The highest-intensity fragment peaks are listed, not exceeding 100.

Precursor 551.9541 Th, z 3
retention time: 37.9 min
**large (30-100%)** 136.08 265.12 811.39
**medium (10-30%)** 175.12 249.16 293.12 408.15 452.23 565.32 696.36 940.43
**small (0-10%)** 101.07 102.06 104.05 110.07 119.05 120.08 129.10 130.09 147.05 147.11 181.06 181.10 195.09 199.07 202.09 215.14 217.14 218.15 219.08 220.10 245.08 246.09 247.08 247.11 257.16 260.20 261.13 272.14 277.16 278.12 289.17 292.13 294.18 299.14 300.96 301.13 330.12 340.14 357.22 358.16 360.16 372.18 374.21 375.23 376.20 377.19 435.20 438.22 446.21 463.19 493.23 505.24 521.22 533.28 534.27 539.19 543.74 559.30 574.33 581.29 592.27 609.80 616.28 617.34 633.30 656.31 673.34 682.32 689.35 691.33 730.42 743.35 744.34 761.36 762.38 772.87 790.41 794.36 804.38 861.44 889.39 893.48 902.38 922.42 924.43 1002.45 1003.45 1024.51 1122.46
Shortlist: {"KDLPYIYQQENSR": "98%"}
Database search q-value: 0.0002
Peak labels: immonium Q (101.07), immonium E (102.06), immonium Y (136.08), y1 (175.12), b3 (357.22), y6-H2O 2+ (372.18), internal LPY (374.21), y3 (376.20), y4 (505.24), y5-NH3 (616.28), b5 (617.34), y5 (633.30), b6 (730.42), y6-H2O (743.35), y6-NH3 (744.34), y6 (761.36), b7 (893.48), y7 (924.43)
Looks chimeric with: YEDMIYNR (2+, m/z 552.25): y2 (289.17), b2 (293.12), b3 (408.15), y3 (452.23), b4 (539.19), y4 (565.32), y5 (696.36), y6 (811.39), y7 (940.43)

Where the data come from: Conditions of this sample: material: bacterial cells; medium: meat simulation medium; time: exponential growth phase. The sample was digested using trypsin. MS/MS on Q Exactive HF-X, fragmentation by HCD.